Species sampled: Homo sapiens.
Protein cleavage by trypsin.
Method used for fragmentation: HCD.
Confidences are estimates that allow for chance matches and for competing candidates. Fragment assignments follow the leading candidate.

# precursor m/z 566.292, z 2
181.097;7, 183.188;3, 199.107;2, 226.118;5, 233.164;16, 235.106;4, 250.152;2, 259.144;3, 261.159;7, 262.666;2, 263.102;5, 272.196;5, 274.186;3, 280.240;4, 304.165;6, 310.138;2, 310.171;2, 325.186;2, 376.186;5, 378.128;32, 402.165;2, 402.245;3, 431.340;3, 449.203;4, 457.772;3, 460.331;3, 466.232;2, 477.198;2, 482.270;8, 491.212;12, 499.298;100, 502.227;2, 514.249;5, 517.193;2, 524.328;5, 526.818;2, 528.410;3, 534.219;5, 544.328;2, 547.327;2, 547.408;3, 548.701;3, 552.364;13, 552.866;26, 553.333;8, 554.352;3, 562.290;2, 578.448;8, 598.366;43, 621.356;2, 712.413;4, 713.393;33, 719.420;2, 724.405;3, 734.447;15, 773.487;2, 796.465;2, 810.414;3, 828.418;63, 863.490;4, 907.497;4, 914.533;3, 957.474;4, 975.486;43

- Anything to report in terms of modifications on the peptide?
  Yes. The peptide carries the following: carbamylation on the N-terminus.

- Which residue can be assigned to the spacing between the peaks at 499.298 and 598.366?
  The gap comes to 99.068. The residue that fits is valine (V), residue mass 99.068.

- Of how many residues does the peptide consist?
  9 amino acid residues.

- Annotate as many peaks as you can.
  274.186 y(2) +VR | 402.245 y(3) +Q | 499.298 y(4) +P | 250.152 y(4)^2 | 598.366 y(5) +V | 713.393 y(6) +D | 828.418 y(7) +D | 975.486 y(8) +F | 304.165 b(2) +[Carbamyl]-LF | 534.219 b(4) +DD | 957.474 b(8) | 482.270 y(4)-17 | 810.414 y(7)-18 | 226.118 internal-PQ | 235.106 internal-FD-28 | 263.102 internal-FD | 325.186 internal-VPQ | 378.128 internal-FDD | 477.198 internal-FDDV

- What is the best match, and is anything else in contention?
  * [Carbamyl]-LFDDVPQVR [99%]

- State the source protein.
  Dynein axonemal assembly factor 5 (DNAAF5, Q86Y56), residues 254 to 262.

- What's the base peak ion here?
  m/z 499.298 is assigned as y(4), that is, the last 4 residues (PQVR), charge 1+.